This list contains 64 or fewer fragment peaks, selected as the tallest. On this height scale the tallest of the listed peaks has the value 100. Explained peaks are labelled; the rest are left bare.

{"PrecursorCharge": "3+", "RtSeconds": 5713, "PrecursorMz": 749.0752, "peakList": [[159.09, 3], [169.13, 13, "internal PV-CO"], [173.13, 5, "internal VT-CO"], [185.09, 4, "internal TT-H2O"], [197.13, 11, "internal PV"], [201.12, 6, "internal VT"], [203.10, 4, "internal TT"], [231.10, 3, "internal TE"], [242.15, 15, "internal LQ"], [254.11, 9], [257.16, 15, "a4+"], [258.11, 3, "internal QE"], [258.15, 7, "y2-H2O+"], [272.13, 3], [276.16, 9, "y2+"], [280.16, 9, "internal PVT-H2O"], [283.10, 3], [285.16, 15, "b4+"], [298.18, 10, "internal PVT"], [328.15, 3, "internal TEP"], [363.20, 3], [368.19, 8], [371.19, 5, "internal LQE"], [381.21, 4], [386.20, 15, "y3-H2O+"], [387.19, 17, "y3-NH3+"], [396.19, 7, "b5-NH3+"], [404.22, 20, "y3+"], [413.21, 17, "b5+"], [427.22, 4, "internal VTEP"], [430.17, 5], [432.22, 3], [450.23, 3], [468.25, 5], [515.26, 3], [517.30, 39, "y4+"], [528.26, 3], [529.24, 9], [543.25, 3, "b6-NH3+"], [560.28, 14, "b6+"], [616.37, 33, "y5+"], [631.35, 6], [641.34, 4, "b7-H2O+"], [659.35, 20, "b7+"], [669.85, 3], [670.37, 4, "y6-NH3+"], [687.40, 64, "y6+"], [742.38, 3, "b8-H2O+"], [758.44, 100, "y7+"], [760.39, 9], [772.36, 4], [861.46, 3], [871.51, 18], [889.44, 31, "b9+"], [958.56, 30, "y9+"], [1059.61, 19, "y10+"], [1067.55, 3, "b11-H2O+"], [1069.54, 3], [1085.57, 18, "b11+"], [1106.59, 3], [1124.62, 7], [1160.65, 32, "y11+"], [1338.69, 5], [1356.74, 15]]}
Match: GGGLQFVTEPVTTSLAAVLQEK
Estimated confidence: confident
Theoretical neutral mass: 2244.2002 Da | Cleavages seen: 14 of 21 | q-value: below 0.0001 | Protein's organism: Sordaria macrospora | Precursor neutral mass: 2244.204 Da

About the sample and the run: Sampled organism(s): Sordaria macrospora. The sample: strain: R19027 (wild type); genotype: wild type; genome: PRJNA391581; material: mycelium; time: 7 days; medium: BMM liquid medium; method: trypsin digestion, pH 8. Proteins were cut into peptides with trypsin.